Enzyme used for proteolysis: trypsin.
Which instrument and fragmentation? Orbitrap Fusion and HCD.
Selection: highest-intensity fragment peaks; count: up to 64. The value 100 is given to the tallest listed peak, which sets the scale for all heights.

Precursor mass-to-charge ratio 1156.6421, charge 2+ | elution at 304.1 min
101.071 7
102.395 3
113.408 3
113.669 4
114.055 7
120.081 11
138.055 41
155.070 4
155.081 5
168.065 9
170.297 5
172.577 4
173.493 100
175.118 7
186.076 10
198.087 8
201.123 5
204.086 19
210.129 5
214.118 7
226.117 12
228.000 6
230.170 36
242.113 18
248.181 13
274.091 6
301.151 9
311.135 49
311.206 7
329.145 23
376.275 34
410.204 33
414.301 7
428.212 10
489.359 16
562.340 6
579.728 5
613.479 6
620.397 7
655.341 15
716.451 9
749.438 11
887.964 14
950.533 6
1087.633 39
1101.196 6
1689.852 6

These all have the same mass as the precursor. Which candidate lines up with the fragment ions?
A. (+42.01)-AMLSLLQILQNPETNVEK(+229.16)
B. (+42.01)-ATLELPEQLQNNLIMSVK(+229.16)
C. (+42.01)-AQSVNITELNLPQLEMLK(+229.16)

Candidate C, (+42.01)-AQSVNITELNLPQLEMLK(+229.16). Series b and y, matched ions: 2 for A, 2 for B and 10 for C.

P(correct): 0.99
Matched peaks: 376.28 (y1), 489.36 (y2), 620.40 (y3), 749.44 (y4), 1087.63 (y7), 114.06 (b1), 242.11 (b2), 329.15 (b3), 428.21 (b4), 655.34 (b6), 311.14 (b3-H2O), 410.20 (b4-H2O), 214.12 (a2), 301.15 (a3), 226.12 (int(PQ)), 101.07 (imm Q), 230.17 (whole tag)